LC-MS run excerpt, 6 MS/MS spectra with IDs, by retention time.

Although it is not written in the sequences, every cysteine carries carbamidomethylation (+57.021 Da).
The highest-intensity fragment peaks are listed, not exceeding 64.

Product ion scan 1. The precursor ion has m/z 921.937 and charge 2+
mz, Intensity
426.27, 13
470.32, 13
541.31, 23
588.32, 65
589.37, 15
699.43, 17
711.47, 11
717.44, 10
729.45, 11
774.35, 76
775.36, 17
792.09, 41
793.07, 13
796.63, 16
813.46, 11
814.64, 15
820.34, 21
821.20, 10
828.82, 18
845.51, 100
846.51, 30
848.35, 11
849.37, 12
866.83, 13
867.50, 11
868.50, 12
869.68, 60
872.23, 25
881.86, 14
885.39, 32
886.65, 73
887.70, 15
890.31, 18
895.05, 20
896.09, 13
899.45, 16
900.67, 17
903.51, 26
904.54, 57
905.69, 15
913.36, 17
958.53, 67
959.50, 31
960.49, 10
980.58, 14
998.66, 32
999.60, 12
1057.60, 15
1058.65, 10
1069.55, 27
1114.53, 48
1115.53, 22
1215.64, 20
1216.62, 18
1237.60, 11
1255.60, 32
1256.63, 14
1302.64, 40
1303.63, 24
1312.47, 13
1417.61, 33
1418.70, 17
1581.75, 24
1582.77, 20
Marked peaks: 426.27 (b5) | 541.31 (b6) | 588.32 (y6) | 589.37 (y6 13C) | 717.44 (y7) | 729.45 (b8) | 774.35 (y8) | 775.36 (y8 13C) | 845.51 (y9) | 846.51 (y9 13C) | 867.50 (b10-18) | 885.39 (b10) | 886.65 (y19(2+)) | 958.53 (y10) | 959.50 (y10 13C) | 980.58 (b11-18) | 998.66 (b11) | 999.60 (b11 13C) | 1057.60 (y11) | 1058.65 (y11 13C) | 1069.55 (b12) | 1114.53 (y12) | 1115.53 (y12 13C) | 1215.64 (y13) | 1216.62 (y13 13C) | 1237.60 (b14-18) | 1255.60 (b14) | 1256.63 (b14 13C) | 1302.64 (y14) | 1303.63 (y14 13C) | 1417.61 (y15) | 1418.70 (y15 13C) | 1581.75 (b18) | 1582.77 (b18 13C)
Peptide call: APTGVDSTGVIAGEGPGDDK 99%

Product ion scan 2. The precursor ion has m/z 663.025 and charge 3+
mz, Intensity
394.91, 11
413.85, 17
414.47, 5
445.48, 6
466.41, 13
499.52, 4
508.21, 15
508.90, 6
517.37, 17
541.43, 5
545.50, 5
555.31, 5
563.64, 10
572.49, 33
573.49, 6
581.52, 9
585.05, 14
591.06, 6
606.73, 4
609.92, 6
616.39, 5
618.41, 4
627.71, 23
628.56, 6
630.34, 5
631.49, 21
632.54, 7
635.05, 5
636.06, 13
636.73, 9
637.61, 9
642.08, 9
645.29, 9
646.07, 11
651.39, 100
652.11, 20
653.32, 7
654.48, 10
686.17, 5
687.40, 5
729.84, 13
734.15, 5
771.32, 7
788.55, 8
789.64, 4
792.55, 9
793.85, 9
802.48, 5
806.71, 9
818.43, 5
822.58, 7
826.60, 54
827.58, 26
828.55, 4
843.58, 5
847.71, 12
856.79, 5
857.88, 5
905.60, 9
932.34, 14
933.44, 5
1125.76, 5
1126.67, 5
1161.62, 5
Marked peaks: 413.85 (y7(2+)) | 517.37 (b10(2+)) | 572.49 (b11-18(2+)) | 581.52 (b11(2+)) | 616.39 (y5) | 618.41 (b6) | 642.08 (y11(2+)) | 687.40 (b7-18) | 802.48 (y14(2+)) | 818.43 (b8) | 826.60 (y7) | 827.58 (y7 13C) | 847.71 (b16-18(2+)) | 932.34 (b9) | 933.44 (b9 13C) | 1161.62 (b11)
Peptide call: QALASM(ox)SLNTQPILNLEK 90%

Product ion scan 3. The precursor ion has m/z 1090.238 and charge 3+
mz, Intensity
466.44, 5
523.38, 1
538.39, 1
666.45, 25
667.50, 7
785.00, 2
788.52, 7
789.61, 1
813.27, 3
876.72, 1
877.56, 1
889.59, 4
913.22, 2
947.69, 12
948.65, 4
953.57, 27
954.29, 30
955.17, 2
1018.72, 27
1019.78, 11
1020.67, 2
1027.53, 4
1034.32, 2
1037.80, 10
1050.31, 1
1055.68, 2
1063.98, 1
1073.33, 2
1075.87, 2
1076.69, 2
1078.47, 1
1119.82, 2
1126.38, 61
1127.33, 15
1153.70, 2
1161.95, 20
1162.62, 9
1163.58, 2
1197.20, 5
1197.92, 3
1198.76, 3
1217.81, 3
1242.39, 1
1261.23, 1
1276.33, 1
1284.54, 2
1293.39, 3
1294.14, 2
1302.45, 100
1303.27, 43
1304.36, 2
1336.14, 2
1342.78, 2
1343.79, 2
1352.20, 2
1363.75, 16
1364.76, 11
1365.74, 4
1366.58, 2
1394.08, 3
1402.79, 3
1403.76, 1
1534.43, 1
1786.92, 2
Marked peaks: 466.44 (y4) | 666.45 (b6) | 667.50 (b6 13C) | 788.52 (y7) | 789.61 (y7 13C) | 813.27 (y15(2+)) | 889.59 (y8) | 947.69 (b9) | 948.65 (b9 13C) | 953.57 (y18(2+)) | 1018.72 (b10 or y9) | 1126.38 (b22(2+) or y21(2+)) | 1161.95 (y22(2+)) | 1197.20 (y23(2+)) | 1293.39 (y25-18(2+)) | 1302.45 (y25(2+)) | 1363.75 (b13) | 1364.76 (b13 13C)
Peptide call: LQDPLVPIAAPTM(ox)PPSGPQPNLETPPQPPPR 90%

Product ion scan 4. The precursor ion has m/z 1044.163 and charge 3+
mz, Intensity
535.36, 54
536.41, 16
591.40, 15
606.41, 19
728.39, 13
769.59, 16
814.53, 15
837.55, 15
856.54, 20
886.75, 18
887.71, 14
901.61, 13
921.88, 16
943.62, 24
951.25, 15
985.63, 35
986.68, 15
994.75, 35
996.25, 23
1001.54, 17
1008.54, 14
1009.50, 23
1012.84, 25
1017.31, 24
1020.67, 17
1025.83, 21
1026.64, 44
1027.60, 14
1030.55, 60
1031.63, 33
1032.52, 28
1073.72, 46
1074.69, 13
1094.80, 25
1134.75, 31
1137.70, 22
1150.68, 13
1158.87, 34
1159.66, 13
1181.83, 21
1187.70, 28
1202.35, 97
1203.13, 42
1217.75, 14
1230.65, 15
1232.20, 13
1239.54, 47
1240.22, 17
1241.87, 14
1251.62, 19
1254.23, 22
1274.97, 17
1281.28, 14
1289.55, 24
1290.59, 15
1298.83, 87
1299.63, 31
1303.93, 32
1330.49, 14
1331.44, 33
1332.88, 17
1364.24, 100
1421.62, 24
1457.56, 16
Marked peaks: 535.36 (y5) | 536.41 (y5 13C) | 606.41 (y6) | 728.39 (b6) | 769.59 (y7) | 856.54 (y8) | 943.62 (y9) | 951.25 (b18(2+)) | 985.63 (b9) | 986.68 (b9 13C) | 994.75 (b19(2+)) | 1030.55 (y10) | 1031.63 (y10 13C) | 1073.72 (y21(2+)) | 1094.80 (b21(2+)) | 1158.87 (y23(2+)) | 1181.83 (b23(2+)) | 1202.35 (y24(2+)) | 1230.65 (y12) | 1254.23 (b24-18(2+)) | 1298.83 (b25(2+)) | 1457.56 (b28(2+))
Peptide call: CDEPLISGLPHVSFSSSSSLSSSYAPGYAK 90%

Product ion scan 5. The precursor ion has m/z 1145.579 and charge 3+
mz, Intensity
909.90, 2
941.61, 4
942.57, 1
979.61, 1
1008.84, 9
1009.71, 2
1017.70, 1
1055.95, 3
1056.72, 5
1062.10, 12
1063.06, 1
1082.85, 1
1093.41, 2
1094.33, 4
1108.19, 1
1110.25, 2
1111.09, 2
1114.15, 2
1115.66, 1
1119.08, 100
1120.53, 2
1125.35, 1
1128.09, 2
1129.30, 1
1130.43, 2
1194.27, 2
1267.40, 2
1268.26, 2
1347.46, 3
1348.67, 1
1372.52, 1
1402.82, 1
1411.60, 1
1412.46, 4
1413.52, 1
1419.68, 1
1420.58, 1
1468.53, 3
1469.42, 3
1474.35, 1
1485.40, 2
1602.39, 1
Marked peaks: 1008.84 (y18(2+)) | 1267.40 (y23(2+)) | 1347.46 (y24(2+)) | 1468.53 (y26(2+))
Peptide call: GDTLLLECFAEGLPTPHIQWSKPGSELPEGR 90%

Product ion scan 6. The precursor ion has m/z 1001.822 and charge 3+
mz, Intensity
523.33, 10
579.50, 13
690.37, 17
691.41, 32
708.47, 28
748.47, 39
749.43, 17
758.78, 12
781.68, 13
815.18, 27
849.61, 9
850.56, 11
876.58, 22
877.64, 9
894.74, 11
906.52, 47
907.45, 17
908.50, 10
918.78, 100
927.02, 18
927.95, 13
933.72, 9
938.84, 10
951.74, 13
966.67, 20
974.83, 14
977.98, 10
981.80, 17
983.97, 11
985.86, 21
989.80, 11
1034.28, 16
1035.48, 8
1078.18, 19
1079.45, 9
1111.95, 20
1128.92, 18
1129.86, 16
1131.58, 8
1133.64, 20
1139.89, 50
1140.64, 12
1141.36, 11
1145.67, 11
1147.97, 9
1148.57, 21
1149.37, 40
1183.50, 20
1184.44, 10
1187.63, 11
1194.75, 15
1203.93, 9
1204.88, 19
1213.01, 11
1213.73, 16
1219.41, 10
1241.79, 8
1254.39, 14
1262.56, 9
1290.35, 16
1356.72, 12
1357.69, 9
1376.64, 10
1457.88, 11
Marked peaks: 523.33 (y4) | 579.50 (b5) | 690.37 (b6-18) | 691.41 (y6) | 708.47 (b6) | 748.47 (y7) | 749.43 (y7 13C) | 849.61 (y8) | 876.58 (b8) | 877.64 (b8 13C) | 906.52 (y9) | 907.45 (y9 13C) | 927.02 (b18-18(2+)) | 985.86 (b19(2+)) | 1078.18 (b21(2+)) | 1128.92 (b22(2+)) | 1133.64 (y11) | 1139.89 (y23-18(2+)) | 1187.63 (b11)
Peptide call: TACFVEPAPDVVAVLDSVVQGTGPACESK 90%

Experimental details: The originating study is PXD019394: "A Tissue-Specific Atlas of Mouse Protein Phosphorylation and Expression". Organism(s): Mus musculus. Digestion of the proteins employed trypsin. The fragmentation method was CID, and the measurements were made on LTQ Orbitrap. Fragment masses are of low resolution, good to about 0.5 m/z.